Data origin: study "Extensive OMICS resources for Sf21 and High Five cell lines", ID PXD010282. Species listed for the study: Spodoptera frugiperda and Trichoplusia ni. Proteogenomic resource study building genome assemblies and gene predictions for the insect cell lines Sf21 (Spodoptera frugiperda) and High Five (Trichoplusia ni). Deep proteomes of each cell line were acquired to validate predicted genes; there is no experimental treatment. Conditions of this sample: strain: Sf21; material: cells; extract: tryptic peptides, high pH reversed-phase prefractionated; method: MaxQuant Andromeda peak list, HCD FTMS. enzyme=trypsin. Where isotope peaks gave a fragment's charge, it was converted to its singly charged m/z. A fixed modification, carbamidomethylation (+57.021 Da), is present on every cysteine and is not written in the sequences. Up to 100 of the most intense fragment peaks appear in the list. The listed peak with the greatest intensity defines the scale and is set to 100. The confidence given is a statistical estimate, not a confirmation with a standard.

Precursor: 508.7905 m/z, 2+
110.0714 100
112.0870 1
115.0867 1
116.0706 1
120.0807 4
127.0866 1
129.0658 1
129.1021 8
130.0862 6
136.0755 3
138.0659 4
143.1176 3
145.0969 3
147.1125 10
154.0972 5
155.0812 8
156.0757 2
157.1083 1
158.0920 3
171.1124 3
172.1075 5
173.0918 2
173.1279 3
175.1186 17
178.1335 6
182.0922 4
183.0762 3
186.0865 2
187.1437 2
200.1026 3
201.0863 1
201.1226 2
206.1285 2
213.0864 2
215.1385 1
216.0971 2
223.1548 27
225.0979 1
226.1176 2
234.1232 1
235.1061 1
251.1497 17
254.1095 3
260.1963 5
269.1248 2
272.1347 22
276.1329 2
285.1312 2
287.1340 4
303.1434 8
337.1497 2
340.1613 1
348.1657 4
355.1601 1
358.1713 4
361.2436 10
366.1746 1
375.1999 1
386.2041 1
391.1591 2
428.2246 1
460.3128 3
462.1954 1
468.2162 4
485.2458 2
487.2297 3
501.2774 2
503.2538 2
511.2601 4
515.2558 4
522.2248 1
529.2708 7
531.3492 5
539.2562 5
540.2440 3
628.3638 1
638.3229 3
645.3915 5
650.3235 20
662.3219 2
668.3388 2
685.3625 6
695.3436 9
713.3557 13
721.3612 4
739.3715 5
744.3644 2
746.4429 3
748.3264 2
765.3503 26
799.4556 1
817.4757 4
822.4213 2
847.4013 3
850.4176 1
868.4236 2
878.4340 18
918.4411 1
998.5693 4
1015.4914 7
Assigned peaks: y1 147.11, y2 260.20, y3 361.24, y4 460.31, y5 531.35, y6 645.39, y7 746.44, y8 817.48, b2 200.10, y1-H2O 129.10, y1-NH3 130.09, y6-NH3 628.36, b2-H2O 182.09, b2-NH3 183.08, b3-NH3 254.11, b4-NH3 355.16, b5-H2O 468.22, b6-H2O 539.26, b6-NH3 540.24, b7-H2O 638.32, b8-H2O 739.37, a2 172.11
Possible peptides:
1) QAATNAVTLK 99%
Mods: none
Mass error: +0.2 ppm
Bonds covered: 8 of 9
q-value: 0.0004